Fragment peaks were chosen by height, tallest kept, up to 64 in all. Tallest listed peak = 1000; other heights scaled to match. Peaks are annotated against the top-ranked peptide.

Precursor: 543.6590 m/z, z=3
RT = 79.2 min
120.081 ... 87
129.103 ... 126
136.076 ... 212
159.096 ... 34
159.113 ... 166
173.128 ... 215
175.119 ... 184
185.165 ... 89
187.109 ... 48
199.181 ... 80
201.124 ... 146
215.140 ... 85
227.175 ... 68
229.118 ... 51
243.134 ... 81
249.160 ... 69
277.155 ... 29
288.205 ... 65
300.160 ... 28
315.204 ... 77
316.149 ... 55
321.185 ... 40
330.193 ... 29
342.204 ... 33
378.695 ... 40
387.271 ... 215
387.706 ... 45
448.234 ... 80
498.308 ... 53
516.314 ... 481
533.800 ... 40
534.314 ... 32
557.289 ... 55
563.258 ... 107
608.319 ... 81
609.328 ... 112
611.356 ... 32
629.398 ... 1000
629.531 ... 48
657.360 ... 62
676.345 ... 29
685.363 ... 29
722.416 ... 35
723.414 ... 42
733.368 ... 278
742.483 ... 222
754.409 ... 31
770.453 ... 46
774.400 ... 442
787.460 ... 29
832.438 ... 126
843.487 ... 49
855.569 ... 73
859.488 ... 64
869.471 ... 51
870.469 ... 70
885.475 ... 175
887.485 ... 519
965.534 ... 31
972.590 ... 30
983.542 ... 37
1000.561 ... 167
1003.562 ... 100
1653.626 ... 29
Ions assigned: y1 (175.12), y2 (288.21), y3 (387.27), y4 (516.31), y5 (629.40), y5^2+ (315.20), y6 (742.48), y7 (855.57), b6^2+ (330.19), b7 (774.40), b7^2+ (387.71), b8 (887.49), b9 (1000.56), y4-H2O (498.31), b6-H2O^2+ (321.19), b7-H2O^2+ (378.70), b8-H2O (869.47), b8-NH3 (870.47), b9-NH3 (983.54), a8 (859.49), internal-LI-CO (199.18), internal-DL-CO (201.12), internal-LT (215.14), internal-LI (227.18), internal-DL (229.12), internal-LE (243.13), internal-DLI (342.20)
Call: KLTTNTDLILEVLR
Assignment confidence: very strong
Also possible: -
Modifications: none; Share of listed intensity explained: 61%; From protein: La-related protein 4 (Larp4, Q8BWW4); Location: 161-174; Organism: Mus musculus; Observed mass: 1627.955 Da; Order not shown by the fragments: K1-T6

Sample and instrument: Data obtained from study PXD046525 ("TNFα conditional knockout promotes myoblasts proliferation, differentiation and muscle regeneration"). Derived from Mus musculus. Conditions of this sample: material: primary myoblasts; genotype: floxed control (Tnf flox); time: 2 days differentiation; extract: nuclear protein fraction. The enzyme used for digestion was trypsin. Fragmentation by HCD; spectra measured on Orbitrap Exploris 480.